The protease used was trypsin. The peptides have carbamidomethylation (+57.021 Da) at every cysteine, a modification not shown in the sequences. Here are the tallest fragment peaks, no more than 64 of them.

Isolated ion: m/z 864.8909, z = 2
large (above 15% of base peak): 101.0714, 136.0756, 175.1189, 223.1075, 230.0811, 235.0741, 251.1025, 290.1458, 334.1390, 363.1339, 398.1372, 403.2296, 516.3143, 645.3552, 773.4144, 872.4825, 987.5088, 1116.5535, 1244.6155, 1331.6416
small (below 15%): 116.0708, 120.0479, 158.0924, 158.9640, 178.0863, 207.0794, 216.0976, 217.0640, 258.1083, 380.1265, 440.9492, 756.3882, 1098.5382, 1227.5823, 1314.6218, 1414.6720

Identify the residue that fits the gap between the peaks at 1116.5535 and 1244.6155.
The step is 128.0620; glutamine (Q) has residue mass 128.0586 and matches it.

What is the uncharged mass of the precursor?
Neutral mass: 1727.767 Da; formula: (m/z − 1.00728) × 2.

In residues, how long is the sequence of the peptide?
14 amino acid residues.

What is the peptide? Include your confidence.
SYM[+15.9949]SQEDVQELLDR
Match confidence: confident

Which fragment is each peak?
101.0714	imm. Q
136.0756	imm. Y
158.0924	y1-NH3
175.1189	y1
207.0794	internal M[+15.9949]S-CO
216.0976	internal SQ
217.0640	internal M[+15.9949]S-H2O
223.1075	a2
235.0741	internal M[+15.9949]S
251.1025	b2
258.1083	internal QE
290.1458	y2
334.1390	b3-CH4SO
363.1339	internal M[+15.9949]SQ
380.1265	b3-H2O
398.1372	b3
403.2296	y3
516.3143	y4
645.3552	y5
756.3882	y6-NH3
773.4144	y6
872.4825	y7
987.5088	y8
1098.5382	y9-H2O
1116.5535	y9
1227.5823	y10-NH3
1244.6155	y10
1314.6218	y11-NH3
1331.6416	y11
1414.6720	y12-CH4SO

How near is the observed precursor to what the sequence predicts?
The calculated m/z is 864.8909, so the error is 0.0 ppm.

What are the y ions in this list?
y1, y2, y3, y4, y5, y6, y7, y8, y9, y10 and y11.

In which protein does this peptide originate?
isopentenyl-diphosphate Delta-isomerase (LOC134484812, A0ABK0LDG6), residues 172 to 185; the same sequence is also encoded elsewhere (other genes: 3).

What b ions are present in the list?
b2 and b3.